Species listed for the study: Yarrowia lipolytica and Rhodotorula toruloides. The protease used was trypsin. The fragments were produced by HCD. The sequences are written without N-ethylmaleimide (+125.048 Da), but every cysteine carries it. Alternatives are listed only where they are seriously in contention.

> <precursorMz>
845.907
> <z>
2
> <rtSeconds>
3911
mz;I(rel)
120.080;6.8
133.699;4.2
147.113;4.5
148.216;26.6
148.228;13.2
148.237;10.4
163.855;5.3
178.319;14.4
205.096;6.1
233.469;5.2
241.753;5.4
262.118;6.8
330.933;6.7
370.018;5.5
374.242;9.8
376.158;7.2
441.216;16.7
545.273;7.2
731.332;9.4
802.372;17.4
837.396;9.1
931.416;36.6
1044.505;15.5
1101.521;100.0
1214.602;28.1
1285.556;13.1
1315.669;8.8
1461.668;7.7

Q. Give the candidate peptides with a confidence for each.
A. FGGNTLGIEACEGVAK
How sure: high, 99%

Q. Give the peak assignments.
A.
| m/z | ion |
|---|---|
| 147.11 | y1+ |
| 374.24 | y4+ |
| 731.33 | y6+ |
| 802.37 | y7+ |
| 931.42 | y8+ |
| 1044.51 | y9+ |
| 1101.52 | y10+ |
| 1214.60 | y11+ |
| 1315.67 | y12+ |
| 205.10 | b2+ |
| 262.12 | b3+ |
| 376.16 | b4+ |
| 837.40 | p-NH3++ |
| 120.08 | F immonium |

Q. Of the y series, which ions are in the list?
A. y1, y4, y6, y7, y8, y9, y10, y11 and y12.

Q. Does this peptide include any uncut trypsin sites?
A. There are none.

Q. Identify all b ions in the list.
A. b2, b3 and b4.

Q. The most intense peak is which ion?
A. The ion observed at m/z 1101.521 is y10+. It represents the last 10 residues (GIEACEGVAK), charge 1+.